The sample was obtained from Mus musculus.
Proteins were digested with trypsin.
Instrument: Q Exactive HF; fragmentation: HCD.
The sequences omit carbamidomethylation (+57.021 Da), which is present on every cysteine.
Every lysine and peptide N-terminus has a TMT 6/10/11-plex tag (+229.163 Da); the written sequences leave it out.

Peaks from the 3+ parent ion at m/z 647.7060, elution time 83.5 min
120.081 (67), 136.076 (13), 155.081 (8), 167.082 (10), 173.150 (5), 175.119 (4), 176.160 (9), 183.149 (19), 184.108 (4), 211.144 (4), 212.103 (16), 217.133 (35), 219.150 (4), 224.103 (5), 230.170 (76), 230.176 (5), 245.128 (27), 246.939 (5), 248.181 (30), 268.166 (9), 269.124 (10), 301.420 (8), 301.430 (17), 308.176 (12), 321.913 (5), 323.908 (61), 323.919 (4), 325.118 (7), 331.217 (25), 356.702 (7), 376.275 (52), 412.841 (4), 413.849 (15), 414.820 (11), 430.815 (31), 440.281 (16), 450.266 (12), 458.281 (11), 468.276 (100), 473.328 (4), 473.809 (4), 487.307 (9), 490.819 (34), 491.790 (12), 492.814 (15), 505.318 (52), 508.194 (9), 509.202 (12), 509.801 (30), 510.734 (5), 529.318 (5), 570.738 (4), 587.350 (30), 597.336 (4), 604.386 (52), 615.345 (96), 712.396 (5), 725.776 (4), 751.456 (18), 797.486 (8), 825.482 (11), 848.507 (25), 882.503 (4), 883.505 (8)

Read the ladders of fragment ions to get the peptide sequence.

Precursor record: m/z 647.7060 | charge 3+ | neutral mass 1940.096 Da.

y ladder from the C-terminus, baseline water + proton = 19.018:
y1 376.275: +357.257 = K(+229.16)
y2 505.318: +129.043 = E
y3 604.386: +99.068 = V
y4 751.456: +147.070 = F
y5 848.507: +97.051 = P
Intact peptide (MH+) less the final y ion: 1092.60 = an open gap

With a proton (1.007) as the starting point, the b ladder from the N-terminus reads:
b1 331.217: +330.210 = T with the terminal +229.16
b2 468.276: +137.059 = H
b3 615.345: +147.069 = F
b4 712.396: +97.051 = P
b5 825.482: +113.086 = L/I
b6 882.503: +57.021 = G

Across the two ladders, b 882.503 to the complement of y 848.507: 211.10 = a gap that fits N + P (order open)

From these steps alone: THFPLG<gap 211.10>PFVEK. Read L as L or I.

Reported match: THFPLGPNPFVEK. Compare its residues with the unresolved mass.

211.10: PN, 211.096 by calculation
Whole peptide: calculated 1940.093 Da, measured 1940.096.

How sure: 99%
Matched peaks: 120.081 immonium F, 155.081 internal GP, 183.149 internal PL-CO, 184.108 internal PN-CO, 211.144 internal PL, 212.103 internal PN, 217.133 internal FP-CO, 230.170 tag ion, 245.128 internal FP, 268.166 internal PLG, 269.124 internal GPN, 308.176 b3²⁺, 331.217 b1, 356.702 b4²⁺, 376.275 y1, 440.281 a2, 450.266 b2-H2O, 468.276 b2, 487.307 y2-H2O, 505.318 y2, 587.350 a3, 597.336 b3-H2O, 604.386 y3, 615.345 b3, 712.396 b4, 751.456 y4, 797.486 a5, 825.482 b5, 848.507 y5, 882.503 b6